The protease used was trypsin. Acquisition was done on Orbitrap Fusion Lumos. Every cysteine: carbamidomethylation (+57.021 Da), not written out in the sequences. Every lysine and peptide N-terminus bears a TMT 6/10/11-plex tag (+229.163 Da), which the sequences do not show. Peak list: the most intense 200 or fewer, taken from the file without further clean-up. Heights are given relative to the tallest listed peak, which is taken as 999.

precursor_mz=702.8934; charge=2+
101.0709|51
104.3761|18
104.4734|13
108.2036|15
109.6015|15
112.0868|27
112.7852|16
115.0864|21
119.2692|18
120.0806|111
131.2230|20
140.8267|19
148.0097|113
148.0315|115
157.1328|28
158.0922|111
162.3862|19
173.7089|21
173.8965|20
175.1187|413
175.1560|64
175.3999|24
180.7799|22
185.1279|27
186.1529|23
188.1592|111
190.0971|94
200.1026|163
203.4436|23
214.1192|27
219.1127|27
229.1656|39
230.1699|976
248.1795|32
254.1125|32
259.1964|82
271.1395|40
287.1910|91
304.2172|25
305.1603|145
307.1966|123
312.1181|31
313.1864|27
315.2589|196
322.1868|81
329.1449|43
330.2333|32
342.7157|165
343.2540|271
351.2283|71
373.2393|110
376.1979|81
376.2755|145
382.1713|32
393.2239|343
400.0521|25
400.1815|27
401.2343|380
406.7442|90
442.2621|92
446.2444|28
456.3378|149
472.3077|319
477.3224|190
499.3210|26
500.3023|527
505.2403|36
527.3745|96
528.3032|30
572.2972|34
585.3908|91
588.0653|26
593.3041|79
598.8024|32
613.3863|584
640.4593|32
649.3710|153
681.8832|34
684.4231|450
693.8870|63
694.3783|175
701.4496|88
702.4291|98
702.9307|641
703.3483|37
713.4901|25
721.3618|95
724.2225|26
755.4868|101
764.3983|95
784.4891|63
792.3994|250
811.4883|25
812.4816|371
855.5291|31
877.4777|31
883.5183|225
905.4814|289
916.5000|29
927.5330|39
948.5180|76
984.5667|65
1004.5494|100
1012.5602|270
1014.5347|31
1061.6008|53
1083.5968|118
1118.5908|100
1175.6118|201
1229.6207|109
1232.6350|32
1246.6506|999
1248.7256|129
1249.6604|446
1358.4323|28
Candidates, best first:
1. GNVLAQAEAFR	very strong, 99%
Modifications: only the fixed ones
Formula: C59[13C]4H102N17[15N]O18
Explained intensity: 55%
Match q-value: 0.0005
Measured neutral mass: 1403.772 Da
Matched peaks: 101.0709 imm(Q), 112.0868 imm(R-NH3), 120.0806 imm(F), 157.1328 internal LA-CO, 158.0922 y1-NH3+, 175.1187 y1+, 185.1279 internal LA, 200.1026 internal AQ, 214.1192 internal NV, 219.1127 internal AF, 230.1699 intact tag, 259.1964 a1+, 271.1395 internal AQA, 287.1910 b1+, 305.1603 y2-NH3+, 313.1864 internal LAQ, 322.1868 y2+, 329.1449 internal QAE, 373.2393 a2+, 376.1979 y3-NH3+, 393.2239 y3+, 400.1815 internal AQAE, 401.2343 b2+, 472.3077 a3+, 500.3023 b3+, 505.2403 y4-NH3+, 585.3908 a4+, 593.3041 y5+, 613.3863 b4+, 684.4231 b5+, 693.8870 prec-H2O++, 694.3783 prec-NH3++, 721.3618 y6+, 784.4891 a6+, 792.3994 y7+, 812.4816 b6+, 855.5291 a7+, 883.5183 b7+, 905.4814 y8+, 984.5667 a8+, 1004.5494 y9+, 1012.5602 b8+, 1083.5968 b9+, 1118.5908 y10+